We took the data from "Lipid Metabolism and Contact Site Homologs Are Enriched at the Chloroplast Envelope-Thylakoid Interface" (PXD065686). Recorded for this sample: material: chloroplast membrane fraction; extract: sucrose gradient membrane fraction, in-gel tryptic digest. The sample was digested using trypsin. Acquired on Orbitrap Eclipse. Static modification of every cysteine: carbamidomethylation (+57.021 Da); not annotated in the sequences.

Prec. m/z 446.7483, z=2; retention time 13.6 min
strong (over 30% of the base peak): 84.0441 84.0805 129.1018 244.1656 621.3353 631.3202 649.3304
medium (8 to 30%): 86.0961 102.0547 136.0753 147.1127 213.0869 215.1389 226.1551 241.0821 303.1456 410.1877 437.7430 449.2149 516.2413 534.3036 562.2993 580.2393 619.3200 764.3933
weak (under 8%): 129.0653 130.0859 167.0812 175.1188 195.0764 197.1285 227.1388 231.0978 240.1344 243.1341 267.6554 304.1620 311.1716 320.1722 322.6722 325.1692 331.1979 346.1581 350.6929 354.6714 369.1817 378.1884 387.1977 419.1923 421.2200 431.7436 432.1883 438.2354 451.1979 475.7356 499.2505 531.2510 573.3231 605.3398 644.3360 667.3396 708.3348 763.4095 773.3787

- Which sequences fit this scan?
  YRELSPK
Chance of being right: 99%
Lower-ranked matches: none

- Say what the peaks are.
  147.1127 y(1) +K; 244.1656 y(2) +P; 331.1979 y(3) +S; 573.3231 y(5) +EL; 320.1722 b(2) +YR; 449.2149 b(3) +E; 562.2993 b(4) +L; 649.3304 b(5) +S; 325.1692 b(5)^2; 129.1018 y(1)-18; 130.0859 y(1)-17; 226.1551 y(2)-18; 227.1388 y(2)-17; 303.1456 b(2)-17; 432.1883 b(3)-17; 631.3202 b(5)-18; 421.2200 a(3); 534.3036 a(4); 621.3353 a(5); 437.7430 p-18^2; 438.2354 p-17^2; 215.1389 internal EL-28; 243.1341 internal EL; 84.0441 imm. E-18; 84.0805 imm. K-17; 86.0961 imm. L/I; 102.0547 imm. E; 136.0753 imm. Y

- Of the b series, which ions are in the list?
  b2, b3, b4 and b5.

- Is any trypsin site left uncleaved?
  1 found, after R2.

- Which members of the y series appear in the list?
  y1, y2, y3 and y5.